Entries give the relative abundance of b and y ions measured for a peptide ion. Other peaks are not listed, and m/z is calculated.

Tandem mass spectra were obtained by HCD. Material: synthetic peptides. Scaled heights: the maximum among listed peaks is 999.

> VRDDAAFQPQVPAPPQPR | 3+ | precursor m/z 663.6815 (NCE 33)
175.119	40	y1
272.172	20	y2
297.672	220	y5^2
381.716	60	y7^2
452.220	20	b8^2
486.231	50	b4
497.283	60	y4
557.268	20	b5
594.336	170	y5
614.309	10	b11^2
628.305	190	b6
665.373	50	y6
762.426	999	y7
775.373	150	b7
861.494	80	y8
903.432	470	b8
1086.605	100	y10
1128.543	90	b10
1227.612	60	b11

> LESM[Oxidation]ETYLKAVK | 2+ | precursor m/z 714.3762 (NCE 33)
147.113	729	y1
243.134	999	b2
246.181	380	y2
317.218	529	y3
330.166	240	b3
445.313	480	y4
476.279	110	y8^2
477.201	60	b4
549.797	190	y9^2
558.397	360	y5
591.789	50	b10^2
593.313	909	y10^2
606.244	30	b5
657.834	240	y11^2
721.461	490	y6
822.508	709	y7
870.355	70	b7
951.551	799	y8
983.439	100	b8
1098.586	150	y9
1182.571	120	b10
1185.618	559	y10
1281.640	80	b11
1314.661	80	y11

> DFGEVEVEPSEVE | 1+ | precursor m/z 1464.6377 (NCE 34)
148.060	90	y1
247.129	160	y2
263.103	200	b2
320.124	190	b3
376.171	50	y3
449.167	559	b4
463.203	50	y4
548.235	360	b5
560.256	999	y5
677.278	539	b6
689.299	100	y6
776.346	230	b7
905.389	100	b8

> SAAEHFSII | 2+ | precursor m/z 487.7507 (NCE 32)
132.102	999	y1
159.076	390	b2
245.186	170	y2
365.661	50	b7^2
496.215	250	b5
616.345	50	y5
643.283	290	b6
730.315	659	b7
816.425	240	y7
843.400	180	b8

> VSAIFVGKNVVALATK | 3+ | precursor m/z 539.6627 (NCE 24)
147.113	30	y1
187.108	230	b2
248.160	20	y2
258.145	60	b3
301.697	40	y6^2
319.198	40	y3
371.229	70	b4
432.282	60	y4
458.766	80	b9^2
500.811	100	y10^2
503.319	280	y5
508.300	70	b10^2
518.297	40	b5
550.345	150	y11^2
557.835	50	b11^2
593.353	20	b12^2
602.387	290	y6
617.366	30	b6
623.880	619	y12^2
680.422	310	y13^2
701.456	30	y7
715.940	969	y14^2
759.456	999	y15^2
802.482	20	b8
815.499	50	y8
916.525	90	b9
1000.615	30	y10
1015.594	60	b10

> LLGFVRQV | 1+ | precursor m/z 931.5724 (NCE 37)
227.175	679	b2
246.145	140	y2
284.197	999	b3
402.246	160	y3
431.265	320	b4
501.314	70	y4
530.334	80	b5
648.383	30	y5
686.435	539	b6
705.404	90	y6
814.493	100	b7
818.488	50	y7

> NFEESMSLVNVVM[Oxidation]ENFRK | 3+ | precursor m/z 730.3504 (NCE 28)
147.113	130	y1
262.119	348	b2
391.161	217	b3
519.774	43	y8^2
564.325	43	y4
576.795	174	y9^2
626.329	87	y10^2
682.871	130	y11^2
693.368	87	y5
726.387	304	y12^2
791.908	304	y13^2
835.424	608	y14^2
840.403	174	y6
899.945	739	y15^2
939.472	261	y7
964.466	999	y16^2
1152.583	261	y9
1251.651	130	y10

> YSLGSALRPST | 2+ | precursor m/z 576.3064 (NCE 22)
120.066	20	y1
251.103	450	b2
304.150	440	y3
364.187	50	b3
366.206	20	y7^2
421.208	110	b4
424.735	20	b8^2
451.259	420	y9^2
460.251	280	y4
473.261	20	b9^2
494.775	70	y10^2
508.240	60	b5
516.777	90	b10^2
573.336	380	y5
579.277	80	b6
644.373	320	y6
692.361	70	b7
731.405	350	y7
788.426	999	y8
848.462	420	b8
901.510	519	y9
988.542	170	y10
1032.547	10	b10

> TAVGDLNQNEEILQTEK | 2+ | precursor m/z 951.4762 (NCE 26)
147.113	140	y1
173.092	649	b2
272.160	260	b3
276.155	210	y2
329.182	100	b4
377.203	899	y3
444.209	340	b5
505.262	709	y4
557.293	240	b6
616.312	10	y10^2
618.346	999	y5
671.336	120	b7
673.333	90	y11^2
729.875	60	y12^2
731.430	330	y6
787.389	20	y13^2
799.394	160	b8
815.900	160	y14^2
860.472	330	y7
865.434	709	y15^2
900.952	50	y16^2
913.437	50	b9
989.515	300	y8
1042.480	70	b10
1103.558	679	y9
1171.523	100	b11
1231.616	430	y10
1284.607	100	b12
1345.659	809	y11
1397.691	60	b13
1458.743	270	y12
1525.749	40	b14
1573.770	140	y13
1626.797	10	b15
1630.792	390	y14
1729.860	40	y15

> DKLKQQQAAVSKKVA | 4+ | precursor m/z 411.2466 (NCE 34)
159.113	20	y3^2
189.123	160	y2
211.143	30	y6^3
223.160	20	y4^2
244.129	400	b2
266.676	410	y5^2
290.500	20	b7^3
307.187	50	b5^2
316.211	270	y6^2
317.218	719	y3
351.729	180	y7^2
357.213	290	b3
371.216	130	b6^2
429.258	220	y12^3
435.246	380	b7^2
445.313	330	y4
451.277	100	y9^2
466.952	380	y13^3
470.764	340	b8^2
485.308	110	b4
506.283	310	b9^2
509.651	40	y14^3
518.310	60	b14^3
532.345	999	y5
579.336	120	y11^2
631.414	280	y6
643.383	90	y12^2
702.451	170	y7
741.425	50	b6
773.488	80	y8
1011.558	30	b9